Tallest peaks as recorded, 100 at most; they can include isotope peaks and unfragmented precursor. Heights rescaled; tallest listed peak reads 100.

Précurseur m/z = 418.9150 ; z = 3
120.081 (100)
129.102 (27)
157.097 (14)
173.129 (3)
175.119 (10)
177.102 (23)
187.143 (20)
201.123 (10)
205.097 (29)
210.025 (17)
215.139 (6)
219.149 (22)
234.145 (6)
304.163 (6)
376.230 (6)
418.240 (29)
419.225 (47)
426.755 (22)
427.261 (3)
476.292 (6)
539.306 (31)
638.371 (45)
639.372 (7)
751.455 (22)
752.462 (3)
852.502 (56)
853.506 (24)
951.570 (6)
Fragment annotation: 175.119 -> y1; 539.306 -> y4; 638.371 -> y5; 751.455 -> y6; 376.230 -> y6 2+; 852.502 -> y7; 426.755 -> y7 2+; 951.570 -> y8; 476.292 -> y8 2+; 157.097 -> b2; 304.163 -> b3; 129.102 -> a2; 173.129 -> internal-VT-CO; 177.102 -> internal-GF-CO; 187.143 -> internal-TL-CO; 201.123 -> internal-VT; 205.097 -> internal-GF; 215.139 -> internal-TL; 120.081 -> immonium F; 639.372 -> y5 isotope; 752.462 -> y6 isotope; 853.506 -> y7 isotope
Top hit: VGFVTLVNHLR
Probability: 99%
Chemical formula: C58H95N17O14; Calculated mass: 1253.7244 Da; Intensity explained: 79%; Cleavages seen: 7 of 10; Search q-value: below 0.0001; Source protein: Leucyl/phenylalanyl-tRNA--protein transferase (aat, Q88FS7); Measured neutral mass: 1253.723 Da; Residues the ladder does not order: V1-G2, N8-L10

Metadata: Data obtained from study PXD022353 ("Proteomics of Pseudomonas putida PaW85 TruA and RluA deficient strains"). The specimen is from Pseudomonas putida KT2440. Recorded for this sample: strain: PaW85 (KT2440 isogenic); material: whole cells; genotype: wild type; medium: M9 glucose + casamino acids; time: mid-log phase. enzyme=trypsin. The mass spectrometer used for acquisition was LTQ Orbitrap XL.